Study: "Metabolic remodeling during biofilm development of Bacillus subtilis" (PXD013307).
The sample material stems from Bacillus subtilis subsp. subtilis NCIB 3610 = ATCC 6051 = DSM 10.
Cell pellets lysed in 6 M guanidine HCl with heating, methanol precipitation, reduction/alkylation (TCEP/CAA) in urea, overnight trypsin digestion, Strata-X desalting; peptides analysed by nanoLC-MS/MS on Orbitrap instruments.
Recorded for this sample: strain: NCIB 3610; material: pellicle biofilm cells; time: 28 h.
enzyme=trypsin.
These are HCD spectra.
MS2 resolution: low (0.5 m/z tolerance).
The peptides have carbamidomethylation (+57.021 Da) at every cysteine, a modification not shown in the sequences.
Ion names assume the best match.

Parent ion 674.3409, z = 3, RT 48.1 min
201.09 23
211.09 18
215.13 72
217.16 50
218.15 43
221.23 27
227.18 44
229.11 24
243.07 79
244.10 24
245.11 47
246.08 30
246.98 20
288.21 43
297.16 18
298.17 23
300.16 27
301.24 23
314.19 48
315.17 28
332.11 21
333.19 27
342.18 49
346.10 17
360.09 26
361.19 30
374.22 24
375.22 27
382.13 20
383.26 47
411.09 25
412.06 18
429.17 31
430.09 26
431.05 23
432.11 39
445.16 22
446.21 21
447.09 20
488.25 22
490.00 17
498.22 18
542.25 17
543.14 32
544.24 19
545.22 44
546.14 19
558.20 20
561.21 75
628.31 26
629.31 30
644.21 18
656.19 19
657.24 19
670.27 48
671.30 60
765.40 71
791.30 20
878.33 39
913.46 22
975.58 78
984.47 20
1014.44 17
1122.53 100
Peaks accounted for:
  488.25 b4
  288.21 b5^2 +S
  545.22 b10^2
  558.20 b5-NH3
  245.11 b4^2 or y2-NH3
  561.21 y10^2 or y15^3
Best candidate: KDPFSVLIMGVDERDGDK
Confidence: 45%
Other contenders: SGTELKGDWLDKMLNADK - 5%; something else - 50%
Observed mass: 2020.001 Da